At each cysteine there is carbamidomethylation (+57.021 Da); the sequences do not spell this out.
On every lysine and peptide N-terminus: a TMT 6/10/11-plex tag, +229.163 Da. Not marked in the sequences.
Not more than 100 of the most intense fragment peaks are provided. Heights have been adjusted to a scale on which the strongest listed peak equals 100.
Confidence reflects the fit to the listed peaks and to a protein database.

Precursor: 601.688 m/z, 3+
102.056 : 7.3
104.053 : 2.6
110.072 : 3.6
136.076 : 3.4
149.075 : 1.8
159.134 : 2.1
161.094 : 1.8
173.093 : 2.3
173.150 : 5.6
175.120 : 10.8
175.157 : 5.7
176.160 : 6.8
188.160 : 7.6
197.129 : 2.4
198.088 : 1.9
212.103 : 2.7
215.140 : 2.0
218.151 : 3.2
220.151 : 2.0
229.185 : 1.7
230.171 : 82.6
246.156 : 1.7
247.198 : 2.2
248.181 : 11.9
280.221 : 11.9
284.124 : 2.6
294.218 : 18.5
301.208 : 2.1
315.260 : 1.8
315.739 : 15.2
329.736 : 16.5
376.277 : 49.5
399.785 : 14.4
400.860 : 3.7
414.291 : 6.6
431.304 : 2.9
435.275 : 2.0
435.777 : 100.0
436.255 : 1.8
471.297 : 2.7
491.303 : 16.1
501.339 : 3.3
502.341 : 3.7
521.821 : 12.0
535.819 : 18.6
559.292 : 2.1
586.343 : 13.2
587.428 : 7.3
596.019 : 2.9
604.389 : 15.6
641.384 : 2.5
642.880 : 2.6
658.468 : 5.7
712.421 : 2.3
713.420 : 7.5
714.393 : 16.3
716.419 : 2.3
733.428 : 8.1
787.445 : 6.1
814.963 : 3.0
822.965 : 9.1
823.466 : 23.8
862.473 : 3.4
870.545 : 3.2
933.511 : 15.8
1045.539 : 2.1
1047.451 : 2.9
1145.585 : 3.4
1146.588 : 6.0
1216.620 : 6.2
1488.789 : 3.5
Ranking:
#1 KAPDAEELDK (prob. 0.99)
Modified residues: only the fixed ones
Chemical formula: C71[13C]12H138N15[15N]3O25
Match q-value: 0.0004
Peaks accounted for: 102.056 immonium E | 230.171 cleaved tag | 246.156 y2^2 | 284.124 internal APD | 294.218 b1^2 | 329.736 b2^2 | 376.277 y1 | 435.777 b4^2 | 471.297 b5^2 | 491.303 y2 | 535.819 b6^2 | 587.428 b1 | 596.019 prec-17^3 | 604.389 y3 | 658.468 b2 | 714.393 b9^2 | 733.428 y4 | 862.473 y5 | 870.545 b4 | 933.511 y6 | 1145.585 y8 | 1216.620 y9

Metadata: Cleaved with trypsin. Note that the instrument was Q Exactive HF.